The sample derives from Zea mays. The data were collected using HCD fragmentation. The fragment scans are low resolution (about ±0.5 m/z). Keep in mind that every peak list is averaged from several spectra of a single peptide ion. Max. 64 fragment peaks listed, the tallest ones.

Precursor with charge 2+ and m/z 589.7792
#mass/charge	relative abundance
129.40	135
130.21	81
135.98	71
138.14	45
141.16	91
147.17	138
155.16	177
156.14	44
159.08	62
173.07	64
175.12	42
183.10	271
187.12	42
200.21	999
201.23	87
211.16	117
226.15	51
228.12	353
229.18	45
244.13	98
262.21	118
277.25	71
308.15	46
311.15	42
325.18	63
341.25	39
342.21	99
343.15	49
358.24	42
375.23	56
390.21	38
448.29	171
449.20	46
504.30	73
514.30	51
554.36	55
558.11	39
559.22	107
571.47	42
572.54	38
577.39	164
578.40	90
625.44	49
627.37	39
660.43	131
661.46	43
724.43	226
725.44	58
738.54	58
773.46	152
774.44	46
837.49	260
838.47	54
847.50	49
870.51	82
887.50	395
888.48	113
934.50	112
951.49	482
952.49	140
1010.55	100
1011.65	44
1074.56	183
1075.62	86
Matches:
- NLNLM[+15.9949]EWDK (confidence 0.99)
Mods: oxidation on M5; Monoisotopic mass: 1177.5438 Da; Explained intensity: 52%; Bond coverage: 7 of 8
Identified fragments:
ion	m/z
a2	200.21
y7	951.49
b2	228.12
y6	837.49
y5	724.43
y3	448.29
y4	577.39
y7 M+1	952.49
y1	147.17
y2	262.21
b2-17	211.16
y7-17	934.50
y4-18	559.22
b3	342.21
y2-18	244.13
b3-17	325.18
imm. W	159.08
y5 M+1	725.44
y6 M+1	838.47
y3 M+1	449.20